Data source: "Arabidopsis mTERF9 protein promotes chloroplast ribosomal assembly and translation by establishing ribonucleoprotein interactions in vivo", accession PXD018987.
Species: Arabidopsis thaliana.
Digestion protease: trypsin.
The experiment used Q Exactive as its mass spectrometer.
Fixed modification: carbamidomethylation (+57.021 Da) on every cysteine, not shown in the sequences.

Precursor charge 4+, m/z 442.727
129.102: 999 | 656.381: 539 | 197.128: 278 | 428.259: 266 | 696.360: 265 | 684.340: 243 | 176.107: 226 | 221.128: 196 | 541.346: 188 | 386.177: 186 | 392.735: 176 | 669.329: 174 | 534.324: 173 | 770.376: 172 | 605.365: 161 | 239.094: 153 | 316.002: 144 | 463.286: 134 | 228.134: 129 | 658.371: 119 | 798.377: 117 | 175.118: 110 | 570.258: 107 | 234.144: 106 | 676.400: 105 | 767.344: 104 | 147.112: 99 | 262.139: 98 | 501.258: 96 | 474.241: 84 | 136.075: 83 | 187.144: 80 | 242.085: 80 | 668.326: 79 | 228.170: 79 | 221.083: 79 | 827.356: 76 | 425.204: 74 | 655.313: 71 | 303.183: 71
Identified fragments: 147.112: y1 +K; 234.144: y2 +S; 463.286: y4 +TK; 534.324: y5 +A; 605.365: y6 +A; 303.183: y6^2; 676.400: y7 +A; 696.360: y13^2; 129.102: y1-H2O; 221.128: a2
Rank 1: FTQETREEAAAATKSK
Match probability: 0.90
PTMs: none; Formula: C74H122N22O28; Backbone bonds with an ion: 7 of 15; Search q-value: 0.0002; Stretches of unproven order: F1-Q3, E4-A9, T13-K14